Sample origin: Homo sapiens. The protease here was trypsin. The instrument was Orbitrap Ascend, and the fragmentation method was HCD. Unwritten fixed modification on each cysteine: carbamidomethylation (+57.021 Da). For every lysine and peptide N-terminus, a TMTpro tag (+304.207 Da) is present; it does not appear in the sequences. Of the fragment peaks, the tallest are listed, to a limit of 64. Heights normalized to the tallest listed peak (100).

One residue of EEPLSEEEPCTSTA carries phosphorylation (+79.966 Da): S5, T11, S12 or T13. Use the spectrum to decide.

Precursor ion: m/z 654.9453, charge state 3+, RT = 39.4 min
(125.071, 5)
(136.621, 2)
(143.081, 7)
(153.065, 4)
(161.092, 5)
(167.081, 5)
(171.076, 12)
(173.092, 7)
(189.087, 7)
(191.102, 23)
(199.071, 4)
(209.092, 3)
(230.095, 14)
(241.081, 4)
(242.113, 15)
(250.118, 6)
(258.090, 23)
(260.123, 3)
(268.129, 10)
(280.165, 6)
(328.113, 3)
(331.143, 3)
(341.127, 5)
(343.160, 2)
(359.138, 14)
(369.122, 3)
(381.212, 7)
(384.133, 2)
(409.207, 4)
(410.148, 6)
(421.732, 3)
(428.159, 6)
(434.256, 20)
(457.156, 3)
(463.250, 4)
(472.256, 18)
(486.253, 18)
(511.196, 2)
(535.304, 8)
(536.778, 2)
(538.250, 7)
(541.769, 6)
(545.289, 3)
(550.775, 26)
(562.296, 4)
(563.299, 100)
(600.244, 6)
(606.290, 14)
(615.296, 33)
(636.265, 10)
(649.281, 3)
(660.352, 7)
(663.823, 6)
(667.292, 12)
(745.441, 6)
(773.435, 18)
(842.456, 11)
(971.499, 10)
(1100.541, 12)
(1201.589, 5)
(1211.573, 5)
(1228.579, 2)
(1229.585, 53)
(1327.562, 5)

EEPLS[Phospho]EEEPCTSTA, modified at S5. The observation of y6 at 636.265 and b8 at 1327.562 is consistent with S5 and inconsistent with T11. The ions y6 at 636.265 and b8 at 1327.562 fit S5 and not S12. The observation of y2 at 191.102, y6 at 636.265 and b8 at 1327.562 is consistent with S5 and inconsistent with T13.

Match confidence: 0.99
Marked peaks: 191.102 y2 +TA, 636.265 y6, 434.256 b1 +E, 563.299 b2 +E, 660.352 b3 +P, 773.435 b4 +L, 1327.562 b8, 173.092 y2-H2O, 260.123 y3-H2O, 545.289 b2-H2O, 842.456 b5-H3PO4, 971.499 b6-H3PO4, 1100.541 b7-H3PO4, 1229.585 b8-H3PO4, 535.304 a2, 745.441 a4, 161.092 internal TS-CO, 171.076 internal TS-H2O, 189.087 internal TS, 230.095 internal PC-CO, 258.090 internal PC, 341.127 internal PCT-H2O, 359.138 internal PCT